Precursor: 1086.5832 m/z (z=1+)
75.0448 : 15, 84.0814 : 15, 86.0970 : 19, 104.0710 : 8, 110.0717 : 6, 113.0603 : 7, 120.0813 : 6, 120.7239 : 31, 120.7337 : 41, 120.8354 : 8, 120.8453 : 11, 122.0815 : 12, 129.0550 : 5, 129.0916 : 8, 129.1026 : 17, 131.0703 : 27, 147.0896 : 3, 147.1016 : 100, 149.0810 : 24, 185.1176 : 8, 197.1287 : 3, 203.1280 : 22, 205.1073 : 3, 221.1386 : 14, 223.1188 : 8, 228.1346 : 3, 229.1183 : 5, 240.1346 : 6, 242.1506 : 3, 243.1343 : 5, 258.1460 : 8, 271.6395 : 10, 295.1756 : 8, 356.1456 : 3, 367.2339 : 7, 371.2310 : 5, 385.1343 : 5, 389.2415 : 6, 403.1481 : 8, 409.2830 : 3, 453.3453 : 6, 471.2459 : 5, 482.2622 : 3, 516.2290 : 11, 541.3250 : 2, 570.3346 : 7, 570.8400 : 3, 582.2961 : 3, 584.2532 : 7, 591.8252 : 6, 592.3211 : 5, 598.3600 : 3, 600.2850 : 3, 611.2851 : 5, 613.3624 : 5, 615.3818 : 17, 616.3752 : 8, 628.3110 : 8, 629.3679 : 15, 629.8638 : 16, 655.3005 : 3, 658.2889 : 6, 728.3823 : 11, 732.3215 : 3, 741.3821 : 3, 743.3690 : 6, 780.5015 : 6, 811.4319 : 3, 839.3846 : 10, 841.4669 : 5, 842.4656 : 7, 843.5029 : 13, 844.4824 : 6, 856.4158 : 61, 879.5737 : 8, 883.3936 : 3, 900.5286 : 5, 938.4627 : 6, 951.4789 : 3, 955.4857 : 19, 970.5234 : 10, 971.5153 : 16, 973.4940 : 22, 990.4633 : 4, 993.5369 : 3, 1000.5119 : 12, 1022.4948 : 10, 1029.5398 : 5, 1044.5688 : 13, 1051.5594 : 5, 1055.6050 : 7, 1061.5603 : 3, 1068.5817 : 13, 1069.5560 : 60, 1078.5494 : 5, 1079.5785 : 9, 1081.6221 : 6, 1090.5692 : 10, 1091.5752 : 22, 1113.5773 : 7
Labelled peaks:
y5 615.3818
y7 +VE 843.5029
b5 628.3110
b6 +L 741.3821
b7 +D 856.4158
b8 +V 955.4857
y5-NH3 598.3600
b5-NH3 611.2851
b7-NH3 839.3846
b8-NH3 938.4627
precursor-H2O 1068.5817
precursor-NH3 1069.5560
Imm-L/I 86.0970
Peptide: NEVERLDVL 0.99
Modified residues: none; Chemical formula: C46H79N13O17; Theoretical neutral mass: 1085.5717 Da; Precursor error: +3.9 ppm; Matched intensity: 22%; Bond coverage: 6 of 8; Precursor neutral mass: 1085.576 Da; Order not shown by the fragments: N1-E2, V3-E4

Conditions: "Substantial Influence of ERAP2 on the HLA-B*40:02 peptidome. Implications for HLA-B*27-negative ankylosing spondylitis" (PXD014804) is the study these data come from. The biological material was derived from Homo sapiens. Sample details: strain: HMy2.C1R transfected with HLA-B*40:02; material: B lymphoblastoid cells; extract: HLA class I-bound peptides (W6/32 immunoaffinity, acid elution). The experiment did not involve protease digestion of the sample. Data were collected with HCD fragmentation on Q Exactive.